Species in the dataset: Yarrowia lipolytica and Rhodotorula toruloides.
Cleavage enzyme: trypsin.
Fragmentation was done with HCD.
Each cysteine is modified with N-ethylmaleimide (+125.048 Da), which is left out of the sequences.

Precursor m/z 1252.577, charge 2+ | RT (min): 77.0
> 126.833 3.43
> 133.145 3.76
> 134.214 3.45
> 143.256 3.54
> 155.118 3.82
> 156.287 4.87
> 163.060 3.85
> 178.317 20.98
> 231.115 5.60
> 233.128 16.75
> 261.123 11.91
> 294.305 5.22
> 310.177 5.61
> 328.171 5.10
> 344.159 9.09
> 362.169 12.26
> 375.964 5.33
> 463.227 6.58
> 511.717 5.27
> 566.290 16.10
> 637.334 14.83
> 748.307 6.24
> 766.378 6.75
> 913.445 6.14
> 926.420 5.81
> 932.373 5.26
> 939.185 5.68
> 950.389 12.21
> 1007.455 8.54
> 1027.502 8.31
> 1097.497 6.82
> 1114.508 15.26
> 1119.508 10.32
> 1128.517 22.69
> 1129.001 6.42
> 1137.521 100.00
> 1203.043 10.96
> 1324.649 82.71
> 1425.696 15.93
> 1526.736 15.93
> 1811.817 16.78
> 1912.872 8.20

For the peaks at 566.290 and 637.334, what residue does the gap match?
Delta = 71.044; match: alanine (A) (residue mass 71.037).

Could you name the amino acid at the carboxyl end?
Lysine (K)

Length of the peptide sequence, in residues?
A total of 22 residues.

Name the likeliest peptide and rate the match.
1) VMPYTTGCTTPLSNFEAGQAYK (0.99)

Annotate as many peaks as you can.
[(310.177, "y2"), (566.290, "y5"), (637.334, "y6"), (766.378, "y7"), (913.445, "y8"), (1027.502, "y9"), (1114.508, "y10"), (1324.649, "y12"), (1425.696, "y13"), (1526.736, "y14"), (1811.817, "y16"), (1912.872, "y17"), (1007.455, "y18²⁺"), (1137.521, "y20²⁺"), (1203.043, "y21²⁺"), (231.115, "b2"), (328.171, "b3"), (1097.497, "y10-NH3"), (1128.517, "y20-H2O²⁺"), (1129.001, "y20-NH3²⁺"), (233.128, "internal PY-CO"), (261.123, "internal PY"), (344.159, "internal PYT-H2O"), (362.169, "internal PYT")]

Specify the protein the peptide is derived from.
Isoleucine--tRNA ligase, cytoplasmic (AAT19DRAFT_13446, A0A2T0AEL0, Rhodotorula toruloides), residues 193 to 214 (shared; other genes: 3).

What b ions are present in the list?
b2 and b3.

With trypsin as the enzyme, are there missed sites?
No site was missed.

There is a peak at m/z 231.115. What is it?
Ion b2 is the peak at m/z 231.115: the first 2 residues (VM), charge 1+.